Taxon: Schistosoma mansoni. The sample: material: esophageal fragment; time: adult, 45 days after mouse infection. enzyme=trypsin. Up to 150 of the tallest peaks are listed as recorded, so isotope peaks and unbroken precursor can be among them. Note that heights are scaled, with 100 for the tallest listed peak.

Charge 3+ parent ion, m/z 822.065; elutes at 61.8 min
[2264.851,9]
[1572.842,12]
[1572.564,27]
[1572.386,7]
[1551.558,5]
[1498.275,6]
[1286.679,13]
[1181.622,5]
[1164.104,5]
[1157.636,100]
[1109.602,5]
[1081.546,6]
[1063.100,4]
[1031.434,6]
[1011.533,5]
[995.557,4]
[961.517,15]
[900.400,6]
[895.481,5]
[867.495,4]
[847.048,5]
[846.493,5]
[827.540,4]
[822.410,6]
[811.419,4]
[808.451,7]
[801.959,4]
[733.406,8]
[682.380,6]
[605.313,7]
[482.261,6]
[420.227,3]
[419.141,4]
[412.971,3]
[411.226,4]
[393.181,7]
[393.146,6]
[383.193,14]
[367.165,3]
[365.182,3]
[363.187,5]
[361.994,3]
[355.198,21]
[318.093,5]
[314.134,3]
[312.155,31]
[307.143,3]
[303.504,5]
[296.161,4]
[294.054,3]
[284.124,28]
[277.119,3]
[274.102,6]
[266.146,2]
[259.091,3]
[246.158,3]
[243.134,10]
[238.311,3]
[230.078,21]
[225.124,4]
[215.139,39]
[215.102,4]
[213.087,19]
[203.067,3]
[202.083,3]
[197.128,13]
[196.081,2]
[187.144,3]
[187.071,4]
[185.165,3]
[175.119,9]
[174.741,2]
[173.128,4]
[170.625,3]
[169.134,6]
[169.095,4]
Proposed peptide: APDVVTSDDMFEPVDLKEISEK
Estimated confidence: confident, 99%
Other contenders: none
Mods: none | Molecular formula: C107H170N24O40S | Matched intensity: 45% | Bonds covered: 13 of 21 | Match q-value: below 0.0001 | Precursor neutral mass: 2463.173 Da
Annotated peaks: 1157.636 [y10]; 312.155 [internal-PDV]; 284.124 [b3]; 355.198 [a4]; 961.517 [y8]; 383.193 [b4]; 1286.679 [y11]; 733.406 [y6]; 605.313 [y5]; 482.261 [b5]; 900.400 [b9]; 1031.434 [b10]; 682.380 [internal-PVDLKE]; 318.093 [internal-SDD]; 846.493 [y7]; 363.187 [y3]; 169.095 [b2]; 419.141 [internal-TSDD]; 411.226 [internal-PDVV]; 365.182 [b4-18]